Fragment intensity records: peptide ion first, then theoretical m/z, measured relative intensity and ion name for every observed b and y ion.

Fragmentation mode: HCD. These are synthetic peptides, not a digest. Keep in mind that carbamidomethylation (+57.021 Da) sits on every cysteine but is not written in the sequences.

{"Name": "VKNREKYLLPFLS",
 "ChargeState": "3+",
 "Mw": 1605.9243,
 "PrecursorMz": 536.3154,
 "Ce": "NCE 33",
 "Mz": [106.050, 219.134, 228.171, 366.202, 378.230, 459.761, 463.255, 498.315, 516.303, 572.846, 576.339, 621.372, 627.357, 689.423, 690.388, 694.906, 751.448, 755.452, 918.516, 1031.600, 1144.684],
 "int": [29, 31, 3, 1, 1, 2, 3, 1, 8, 41, 2, 18, 2, 1, 1, 100, 8, 1, 2, 4, 11],
 "ann": ["y1", "y2", "b2", "y3", "b6^2", "b7^2", "y4", "b4", "b8^2", "b9^2", "y5", "b10^2", "b5", "y6", "y11^2", "b11^2", "b12^2", "b6", "b7", "b8", "b9"]}

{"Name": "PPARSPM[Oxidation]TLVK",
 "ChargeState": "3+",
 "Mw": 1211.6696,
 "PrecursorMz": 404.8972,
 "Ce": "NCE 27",
 "Mz": [147.113, 195.113, 211.629, 246.181, 255.145, 266.150, 352.704, 359.265, 377.189, 427.713, 460.313, 474.271, 484.255, 509.283, 509.789, 533.789, 558.316, 704.401, 753.371, 791.433, 854.419, 967.503],
 "int": [17, 1, 1, 6, 1, 1, 1, 1, 3, 13, 1, 1, 18, 1, 8, 6, 100, 1, 1, 1, 2, 3],
 "ann": ["y1", "b2", "b4^2", "y2", "b5^2", "b3", "y6^2", "y3", "b7^2", "b8^2", "y4", "y8^2", "b9^2", "b5", "y9^2", "b10^2", "y10^2", "y6", "b7", "y7", "b8", "b9"]}

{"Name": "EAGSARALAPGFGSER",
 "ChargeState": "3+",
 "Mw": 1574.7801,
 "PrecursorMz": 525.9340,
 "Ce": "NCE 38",
 "Mz": [175.119, 201.087, 298.145, 304.162, 375.182, 391.194, 410.701, 448.215, 572.279, 580.812, 595.283, 616.331, 643.316, 652.305, 659.847, 688.357, 723.876, 749.358, 756.400, 820.395, 827.437, 933.479, 981.511, 1004.516],
 "int": [29, 6, 3, 4, 48, 6, 1, 47, 4, 2, 35, 7, 5, 100, 6, 48, 15, 66, 8, 10, 19, 2, 2, 4],
 "ann": ["y1", "b2", "y5^2", "y2", "y7^2", "y3", "y8^2", "y4", "b6", "y11^2", "y5", "y12^2", "b7", "y6", "y13^2", "y14^2", "y15^2", "y7", "b8", "y8", "b9", "y9", "b11", "y10"]}

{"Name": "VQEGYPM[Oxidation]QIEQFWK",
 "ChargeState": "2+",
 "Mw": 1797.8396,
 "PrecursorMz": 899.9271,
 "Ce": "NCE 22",
 "Mz": [147.113, 228.134, 333.192, 357.177, 414.198, 480.261, 577.262, 608.319, 611.800, 693.332, 737.362, 786.364, 821.350, 850.393, 949.408, 978.504, 1062.492, 1125.540, 1191.535, 1222.593, 1319.594, 1385.656, 1442.677, 1466.662, 1571.720, 1652.741],
 "int": [4, 22, 8, 11, 6, 6, 33, 6, 21, 3, 12, 21, 1, 10, 1, 4, 7, 3, 3, 100, 4, 5, 16, 4, 19, 3],
 "ann": ["y1", "b2", "y2", "b3", "b4", "y3", "b5", "y4", "y9^2", "y10^2", "y5", "y12^2", "b7", "y13^2", "b8", "y7", "b9", "y8", "b10", "y9", "b11", "y10", "y11", "b12", "y12", "b13"]}